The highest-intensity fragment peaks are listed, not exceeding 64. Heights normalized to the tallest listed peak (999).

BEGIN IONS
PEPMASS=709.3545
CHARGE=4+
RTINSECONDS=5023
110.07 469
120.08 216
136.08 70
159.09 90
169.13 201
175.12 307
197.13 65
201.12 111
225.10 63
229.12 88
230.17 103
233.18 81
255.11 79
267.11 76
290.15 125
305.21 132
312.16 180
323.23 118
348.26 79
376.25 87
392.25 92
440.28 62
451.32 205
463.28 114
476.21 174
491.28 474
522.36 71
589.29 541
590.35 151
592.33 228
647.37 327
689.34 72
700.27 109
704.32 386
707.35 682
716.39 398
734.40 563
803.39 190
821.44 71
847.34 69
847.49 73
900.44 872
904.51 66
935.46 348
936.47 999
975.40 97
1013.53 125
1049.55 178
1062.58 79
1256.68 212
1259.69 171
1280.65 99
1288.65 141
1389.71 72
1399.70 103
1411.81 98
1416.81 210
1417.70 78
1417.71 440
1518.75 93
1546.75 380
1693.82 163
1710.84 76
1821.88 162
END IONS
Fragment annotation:
  175.12 y1 +R
  290.15 y2 +D
  476.21 y4 +GE
  589.29 y5 +I
  704.32 y6 +D
  803.39 y7 +V
  900.44 y8 +P
  1013.53 y9 +L
  1288.65 y11 +FQ
  1417.70 y12 +E
  376.25 b1 +[TMTpro]-A
  491.28 b2 +D
  590.35 b3 +V
  647.37 b4 +G
  734.40 b5 +S
  847.49 b6 +I
  904.51 b7 +G
  1062.58 b9 +GT
  1280.65 b11 +MS
  1417.71 b12 +H
  1546.75 b13 +E
  1693.82 b14 +F
  1821.88 b15 +Q
  716.39 b5-H2O
  1399.70 b12-H2O
  348.26 a1
  463.28 a2
  1389.71 a12
  1518.75 a13
  169.13 int(PV-CO)
  197.13 int(PV)
  201.12 int(SI)
  225.10 int(SH)
  229.12 int(DI)
  267.11 int(HE)
  312.16 int(PVD)
  110.07 imm(H)
  120.08 imm(F)
  305.21 whole tag
Peptide: [TMTpro]-ADVGSIGGTMSHEFQLPVDIGEDR
Certainty: 99%
Close rivals: nothing close
Modified residues: a TMTpro tag on the N-terminus
Molecular formula: C115[13C]7H193N31[15N]2O42S
Calculated monoisotopic mass: 2833.3877 Da
Matched intensity: 65%
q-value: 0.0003
Residues whose order the peaks leave open: G8-T9, M10-S11, G21-E22

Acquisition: The sample is from Rattus norvegicus. Conditions of this sample: material: hippocampus; time: aged (70 weeks old at start); tmt mix: ethanol gavage and water gavage rats; fraction: 18. Cleavage enzyme: trypsin. Data acquired on Q Exactive HF.